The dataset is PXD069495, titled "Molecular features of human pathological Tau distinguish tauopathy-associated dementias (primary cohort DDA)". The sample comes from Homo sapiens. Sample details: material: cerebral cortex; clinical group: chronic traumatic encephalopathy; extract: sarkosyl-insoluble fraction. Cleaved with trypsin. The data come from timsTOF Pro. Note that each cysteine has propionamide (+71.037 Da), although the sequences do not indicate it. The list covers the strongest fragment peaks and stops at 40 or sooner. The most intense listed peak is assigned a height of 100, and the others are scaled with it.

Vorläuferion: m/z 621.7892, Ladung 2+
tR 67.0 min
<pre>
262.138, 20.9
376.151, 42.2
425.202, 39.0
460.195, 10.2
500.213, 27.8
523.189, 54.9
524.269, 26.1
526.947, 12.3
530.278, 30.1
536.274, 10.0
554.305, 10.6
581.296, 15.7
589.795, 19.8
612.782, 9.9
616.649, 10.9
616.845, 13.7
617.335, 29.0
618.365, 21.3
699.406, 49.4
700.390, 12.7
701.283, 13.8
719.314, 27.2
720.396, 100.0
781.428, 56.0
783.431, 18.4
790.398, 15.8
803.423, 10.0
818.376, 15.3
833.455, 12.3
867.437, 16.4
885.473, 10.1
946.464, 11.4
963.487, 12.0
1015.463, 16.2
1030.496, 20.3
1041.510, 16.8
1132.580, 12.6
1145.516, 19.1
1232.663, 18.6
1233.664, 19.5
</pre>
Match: PDYM(+15.99)PVVYDK, 0.99
PTMs: oxidation on M4; Cleavages seen: 7 of 9; From protein: Cytoplasmic dynein 1 heavy chain 1 (DYNC1H1, Q14204); Species: Homo sapiens; Precursor neutral mass: 1241.564 Da
Annotated peaks: [(262.138, "y2"), (376.151, "b3"), (425.202, "y3"), (523.189, "b4"), (524.269, "y4"), (589.795, "precursor-64(2+)"), (612.782, "precursor-18(2+)"), (701.283, "b6-18"), (719.314, "b6"), (720.396, "y6"), (818.376, "b7"), (867.437, "y7"), (1030.496, "y8"), (1145.516, "y9")]